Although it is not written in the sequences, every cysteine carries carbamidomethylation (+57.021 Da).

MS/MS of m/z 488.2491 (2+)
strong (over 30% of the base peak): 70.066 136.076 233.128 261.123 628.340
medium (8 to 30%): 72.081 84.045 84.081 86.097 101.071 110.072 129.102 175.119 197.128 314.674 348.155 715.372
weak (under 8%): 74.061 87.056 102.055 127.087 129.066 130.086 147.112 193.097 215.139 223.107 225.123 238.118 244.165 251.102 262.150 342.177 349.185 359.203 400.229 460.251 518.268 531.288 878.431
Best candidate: PYSPATPSR
Estimated probability: 99%
Lower-ranked matches: none
Modifications: none | Chemical formula: C43H66N12O14 | Calculated mass: 974.4821 Da | Explained intensity: 64% | Bonds covered: 8 of 8 | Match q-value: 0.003 | Protein: Cordon-bleu WH2 repeat protein like 1 (COBLL1, A0A671XJD6) | Precursor neutral mass: 974.484 Da | Residues the ladder does not order: none
Peaks accounted for:
  70.066 P immonium
  233.128 a2
  261.123 b2
  136.076 Y immonium
  628.340 y6
  715.372 y7
  348.155 b3
  175.119 y1
  314.674 y6²⁺
  359.203 y3
  460.251 y4
  251.102 int YS
  531.288 y5
  342.177 y3-NH3
  262.150 y2
  223.107 int YS-CO
  878.431 y8
  74.061 T immonium
  349.185 y7-H2O²⁺

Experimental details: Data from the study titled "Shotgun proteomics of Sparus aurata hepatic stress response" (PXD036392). Sample organism: Sparus aurata. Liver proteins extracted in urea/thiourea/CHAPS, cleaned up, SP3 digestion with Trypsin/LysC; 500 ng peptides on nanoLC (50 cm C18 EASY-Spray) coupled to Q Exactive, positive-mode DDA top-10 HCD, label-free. Experimental condition: material: liver; trial: overcrowding; time: 54 days. Proteolysis was carried out with trypsin. Source instrument: Q Exactive.